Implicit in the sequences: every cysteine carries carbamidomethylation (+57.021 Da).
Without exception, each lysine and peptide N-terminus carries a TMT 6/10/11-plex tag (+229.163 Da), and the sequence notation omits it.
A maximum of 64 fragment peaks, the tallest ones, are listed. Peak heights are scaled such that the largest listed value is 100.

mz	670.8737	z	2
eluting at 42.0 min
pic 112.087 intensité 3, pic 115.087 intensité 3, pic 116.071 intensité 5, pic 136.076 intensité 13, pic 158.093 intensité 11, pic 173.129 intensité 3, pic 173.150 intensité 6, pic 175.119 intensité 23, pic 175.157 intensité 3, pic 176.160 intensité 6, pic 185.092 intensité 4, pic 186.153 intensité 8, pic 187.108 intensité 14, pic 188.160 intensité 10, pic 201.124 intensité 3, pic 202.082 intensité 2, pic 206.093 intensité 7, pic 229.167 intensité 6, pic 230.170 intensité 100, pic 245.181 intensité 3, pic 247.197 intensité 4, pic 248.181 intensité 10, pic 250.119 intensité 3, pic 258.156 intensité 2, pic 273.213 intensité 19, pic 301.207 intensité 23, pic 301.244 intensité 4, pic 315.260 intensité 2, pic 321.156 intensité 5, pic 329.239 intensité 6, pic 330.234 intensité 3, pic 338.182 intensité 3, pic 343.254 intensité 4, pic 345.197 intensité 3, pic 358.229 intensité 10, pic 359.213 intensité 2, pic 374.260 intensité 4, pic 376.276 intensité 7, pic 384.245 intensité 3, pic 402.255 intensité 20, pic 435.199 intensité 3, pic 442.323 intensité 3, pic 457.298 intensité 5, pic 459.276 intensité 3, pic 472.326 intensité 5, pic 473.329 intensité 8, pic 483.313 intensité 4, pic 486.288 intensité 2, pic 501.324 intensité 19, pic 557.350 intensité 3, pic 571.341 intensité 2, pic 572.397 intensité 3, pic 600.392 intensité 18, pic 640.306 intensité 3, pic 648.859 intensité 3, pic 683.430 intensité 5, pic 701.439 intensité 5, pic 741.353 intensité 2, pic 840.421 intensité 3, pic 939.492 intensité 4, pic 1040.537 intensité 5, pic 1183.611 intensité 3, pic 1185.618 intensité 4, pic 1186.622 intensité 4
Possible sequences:
- ATVVTTSNYR [very strong]
Formula: C55[13C]4H98N15[15N]O19; Monoisotopic mass: 1339.7299 Da; Mass error: +2.2 ppm; Share of listed intensity explained: 65%; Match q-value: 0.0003; From protein: fumarylacetoacetase (EMIHUDRAFT_213655, R1DNJ1); Protein positions: 323-332; Stretches of unproven order: T6-N8
Peak annotations: 112.087 = immonium R-NH3, 136.076 = immonium Y, 158.093 = y1-NH3, 173.129 = internal-TV-CO, 175.119 = y1, 201.124 = internal-TV, 202.082 = internal-SN, 230.170 = cleaved tag, 273.213 = a1, 301.207 = b1, 321.156 = y2-NH3, 338.182 = y2, 374.260 = a2, 384.245 = b2-H2O, 402.255 = b2, 435.199 = y3-NH3, 473.329 = a3, 483.313 = b3-H2O, 501.324 = b3, 572.397 = a4, 600.392 = b4, 640.306 = y5, 683.430 = b5-H2O, 701.439 = b5, 741.353 = y6, 840.421 = y7, 939.492 = y8, 1040.537 = y9

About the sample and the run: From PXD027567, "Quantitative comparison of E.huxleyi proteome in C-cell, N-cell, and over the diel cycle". The biological source of the sample is Emiliania huxleyi. Proteins were proteolysed with trypsin. Tandem mass spectra were obtained on Q Exactive HF by means of HCD fragmentation.